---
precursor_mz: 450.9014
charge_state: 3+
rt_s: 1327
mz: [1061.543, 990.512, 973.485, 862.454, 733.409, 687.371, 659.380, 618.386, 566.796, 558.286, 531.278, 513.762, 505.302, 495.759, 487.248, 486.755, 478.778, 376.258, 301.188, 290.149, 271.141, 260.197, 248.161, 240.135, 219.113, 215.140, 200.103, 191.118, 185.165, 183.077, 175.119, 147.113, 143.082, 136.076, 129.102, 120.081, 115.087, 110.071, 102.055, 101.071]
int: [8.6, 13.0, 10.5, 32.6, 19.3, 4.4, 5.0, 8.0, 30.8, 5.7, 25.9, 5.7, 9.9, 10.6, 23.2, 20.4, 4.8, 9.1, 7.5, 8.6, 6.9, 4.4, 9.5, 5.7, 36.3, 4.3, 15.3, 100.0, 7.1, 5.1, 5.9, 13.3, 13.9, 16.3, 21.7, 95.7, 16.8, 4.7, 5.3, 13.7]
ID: AFAAQEDLEKTK
Assignment confidence: 0.99
Competing matches: none in contention
Modified residues: none
Chemical formula: C59H95N15O21
Mass error: -0.2 ppm
Matched intensity: 88%
Backbone bonds with an ion: 10 of 11
Protein: Radixin (RDX, P35241)
Residues: 449-460
Species: Homo sapiens
Ion assignments: [(147.113, "y1"), (248.161, "y2"), (376.258, "y3"), (505.302, "y4"), (618.386, "y5"), (733.409, "y6"), (862.454, "y7"), (990.512, "y8"), (495.759, "y8²⁺"), (1061.543, "y9"), (531.278, "y9²⁺"), (566.796, "y10²⁺"), (219.113, "b2"), (290.149, "b3"), (129.102, "y1-H2O"), (973.485, "y8-NH3"), (486.755, "y8-H2O²⁺"), (487.248, "y8-NH3²⁺"), (558.286, "y10-NH3²⁺"), (191.118, "a2"), (115.087, "internal-AA-CO"), (143.082, "internal-AA"), (200.103, "internal-AQ"), (271.141, "internal-AAQ"), (101.071, "Imm-Q"), (102.055, "Imm-E"), (120.081, "Imm-F")]

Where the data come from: Species sampled: Homo sapiens. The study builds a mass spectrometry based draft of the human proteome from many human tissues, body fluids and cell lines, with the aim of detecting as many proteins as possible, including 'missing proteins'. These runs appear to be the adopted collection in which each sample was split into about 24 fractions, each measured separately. enzyme=trypsin. Fragmentation technique: HCD.